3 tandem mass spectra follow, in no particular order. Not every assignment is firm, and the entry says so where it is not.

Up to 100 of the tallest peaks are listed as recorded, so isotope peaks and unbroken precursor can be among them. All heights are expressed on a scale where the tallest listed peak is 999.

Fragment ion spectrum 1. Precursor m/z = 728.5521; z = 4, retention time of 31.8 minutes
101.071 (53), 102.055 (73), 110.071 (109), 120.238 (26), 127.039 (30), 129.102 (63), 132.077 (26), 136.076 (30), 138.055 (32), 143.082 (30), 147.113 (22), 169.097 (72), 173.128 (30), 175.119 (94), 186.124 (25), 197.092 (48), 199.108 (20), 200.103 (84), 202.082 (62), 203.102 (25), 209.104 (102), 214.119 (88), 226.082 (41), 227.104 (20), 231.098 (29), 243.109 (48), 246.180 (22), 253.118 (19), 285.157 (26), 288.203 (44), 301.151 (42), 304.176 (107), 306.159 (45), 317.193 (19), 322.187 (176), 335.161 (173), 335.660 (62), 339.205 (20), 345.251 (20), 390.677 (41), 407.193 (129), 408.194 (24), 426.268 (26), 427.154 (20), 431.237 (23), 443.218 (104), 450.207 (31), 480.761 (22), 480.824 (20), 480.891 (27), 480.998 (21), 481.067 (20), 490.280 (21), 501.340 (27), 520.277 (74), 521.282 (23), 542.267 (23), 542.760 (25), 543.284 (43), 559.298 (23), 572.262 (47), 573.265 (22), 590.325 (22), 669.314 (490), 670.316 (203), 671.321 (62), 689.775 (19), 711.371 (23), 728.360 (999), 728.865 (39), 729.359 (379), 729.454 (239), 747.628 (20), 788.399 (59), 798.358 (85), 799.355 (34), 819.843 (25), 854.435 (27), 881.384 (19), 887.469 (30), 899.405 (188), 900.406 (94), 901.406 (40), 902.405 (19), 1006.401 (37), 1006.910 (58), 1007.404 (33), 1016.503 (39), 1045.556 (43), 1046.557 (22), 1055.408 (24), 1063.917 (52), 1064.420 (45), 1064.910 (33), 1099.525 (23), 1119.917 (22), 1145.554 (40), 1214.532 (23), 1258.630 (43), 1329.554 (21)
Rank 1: GGHDNWNNGQNEEQDDSITEPEHMR with an M+2 precursor
P(correct): 75%
Next best: GGHDNWNN[Deamidated]GQNEEQDDSITEPEHMR with an M+1 precursor, probability 5%
Protein match: RE34829p (Hrb98DE-RE, C8VV67)
Interpreted peaks (best match):
ion	m/z
imm. Q	101.07
imm. E	102.06
imm. H	110.07
y1	175.12
y2	306.16
y5++	335.16
y5++ isotope	335.66
y6-H2O++	390.68
y3	443.22
y7++	450.21
y4	572.26
y4 isotope	573.27
y5	669.31
y5 isotope	670.32
y5 2nd isotope	671.32
y6	798.36
y6 isotope	799.36
y7	899.41
y7 isotope	900.41
y7 2nd isotope	901.41
y7 3rd isotope	902.41
y9	1099.53

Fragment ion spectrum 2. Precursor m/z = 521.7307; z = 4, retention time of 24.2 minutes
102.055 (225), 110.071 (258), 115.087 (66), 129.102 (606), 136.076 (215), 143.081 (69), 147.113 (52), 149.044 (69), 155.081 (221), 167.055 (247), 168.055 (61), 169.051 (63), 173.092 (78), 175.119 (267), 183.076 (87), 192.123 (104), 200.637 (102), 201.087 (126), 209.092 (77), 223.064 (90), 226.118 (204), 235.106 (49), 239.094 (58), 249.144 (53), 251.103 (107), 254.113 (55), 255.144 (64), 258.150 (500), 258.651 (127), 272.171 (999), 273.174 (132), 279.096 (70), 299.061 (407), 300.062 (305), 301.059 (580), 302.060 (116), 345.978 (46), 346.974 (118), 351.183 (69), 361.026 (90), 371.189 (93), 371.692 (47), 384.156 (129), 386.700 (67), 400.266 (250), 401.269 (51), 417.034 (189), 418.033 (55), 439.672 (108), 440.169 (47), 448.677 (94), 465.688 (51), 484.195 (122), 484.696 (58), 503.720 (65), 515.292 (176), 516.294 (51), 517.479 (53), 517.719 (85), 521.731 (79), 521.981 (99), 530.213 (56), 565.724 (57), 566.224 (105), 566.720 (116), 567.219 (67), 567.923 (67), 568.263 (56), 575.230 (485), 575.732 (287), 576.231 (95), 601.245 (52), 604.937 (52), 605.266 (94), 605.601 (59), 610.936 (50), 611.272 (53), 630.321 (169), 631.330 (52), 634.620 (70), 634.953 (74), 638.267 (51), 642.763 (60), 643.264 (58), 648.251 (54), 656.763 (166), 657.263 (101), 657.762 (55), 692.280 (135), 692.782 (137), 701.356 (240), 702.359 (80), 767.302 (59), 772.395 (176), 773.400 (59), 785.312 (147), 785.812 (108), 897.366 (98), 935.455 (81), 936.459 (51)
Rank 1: EAAEED[Dehydrated]RNHDYAADDKPR
P(correct): 55%
Next best: EAAE[Dehydrated]EDRNHDYAADDKPR, probability 15%; EAAEE[Dehydrated]DRNHDYAADDKPR, probability 15%
Protein match: FACT complex subunit spt16 (dre4, Q8IRG6)
Interpreted peaks (best match):
ion	m/z
a1	102.06
imm. H	110.07
internal-AA-CO	115.09
imm. Y	136.08
internal-AA	143.08
a2	173.09
y1	175.12
b2-H2O	183.08
y3-NH3++	192.12
y3++	200.64
b2	201.09
internal-YA	235.11
y4-H2O++	249.14
internal-DY-CO	251.10
b3-H2O	254.11
y2-NH3	255.14
y4++	258.15
y4++ isotope	258.65
y2	272.17
y2 isotope	273.17
internal-DY	279.10
y6++	351.18
y7++	386.70
y3	400.27
y3 isotope	401.27
y4	515.29
y4 isotope	516.29
p-NH3++++	517.48
b9++	517.72
p++++	521.73
p++++ isotope	521.98
b5	530.21
b10-H2O++	566.22
b10-NH3++	566.72
b10-NH3++ isotope	567.22
b10++	575.23
b10++ isotope	575.73
b10++ 2nd isotope	576.23
y15+++	604.94
y15+++ isotope	605.27
y15+++ 2nd isotope	605.60
y5	630.32
y5 isotope	631.33
b11-NH3++	648.25
b11++	656.76
b11++ isotope	657.26
b11++ 2nd isotope	657.76
b12++	692.28
b12++ isotope	692.78
y6	701.36
y6 isotope	702.36
y7	772.40
y7 isotope	773.40
b14++	785.31
b14++ isotope	785.81
b8	897.37
y8	935.46
y8 isotope	936.46

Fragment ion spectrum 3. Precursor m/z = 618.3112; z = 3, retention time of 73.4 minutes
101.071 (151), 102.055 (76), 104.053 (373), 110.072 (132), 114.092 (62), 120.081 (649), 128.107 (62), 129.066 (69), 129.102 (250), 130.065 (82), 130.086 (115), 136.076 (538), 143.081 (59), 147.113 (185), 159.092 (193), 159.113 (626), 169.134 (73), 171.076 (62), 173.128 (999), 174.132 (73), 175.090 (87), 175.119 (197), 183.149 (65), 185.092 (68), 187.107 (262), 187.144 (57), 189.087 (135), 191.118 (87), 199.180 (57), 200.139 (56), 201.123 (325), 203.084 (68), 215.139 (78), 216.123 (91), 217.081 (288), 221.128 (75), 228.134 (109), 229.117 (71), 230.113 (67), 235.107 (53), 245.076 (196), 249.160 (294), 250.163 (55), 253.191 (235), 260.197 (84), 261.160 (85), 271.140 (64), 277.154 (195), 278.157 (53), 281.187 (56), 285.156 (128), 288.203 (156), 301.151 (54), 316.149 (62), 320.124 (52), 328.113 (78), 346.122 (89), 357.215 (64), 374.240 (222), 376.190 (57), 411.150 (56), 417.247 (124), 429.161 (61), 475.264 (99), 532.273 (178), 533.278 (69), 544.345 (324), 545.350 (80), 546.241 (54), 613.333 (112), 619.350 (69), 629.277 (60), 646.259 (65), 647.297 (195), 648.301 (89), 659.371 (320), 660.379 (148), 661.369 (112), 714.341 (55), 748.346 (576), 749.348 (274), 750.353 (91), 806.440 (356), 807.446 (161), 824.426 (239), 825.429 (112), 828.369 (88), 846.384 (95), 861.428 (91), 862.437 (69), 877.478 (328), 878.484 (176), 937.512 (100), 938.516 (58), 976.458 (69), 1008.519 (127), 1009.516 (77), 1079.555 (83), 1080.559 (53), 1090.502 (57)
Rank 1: LYVGNLTNDITDDELR with an M+2 precursor
P(correct): 98%
Intensity explained: 23%
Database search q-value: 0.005
Stretches of unproven order: L1-Y2, V3-T7
Interpreted peaks:
ion	m/z
imm. E	102.06
imm. Y	136.08
y1	175.12
a2	249.16
a2 isotope	250.16
b2	277.15
b2 isotope	278.16
y2	288.20
y3	417.25
y4	532.27
y4 isotope	533.28
y5	647.30
y5 isotope	648.30
y6	748.35
y6 isotope	749.35
y6 2nd isotope	750.35
y7	861.43
y7 isotope	862.44
y8	976.46
y9	1090.50

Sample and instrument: Biological source: Drosophila melanogaster. Cleaved with trypsin. Spectra were recorded on Q Exactive using HCD fragmentation.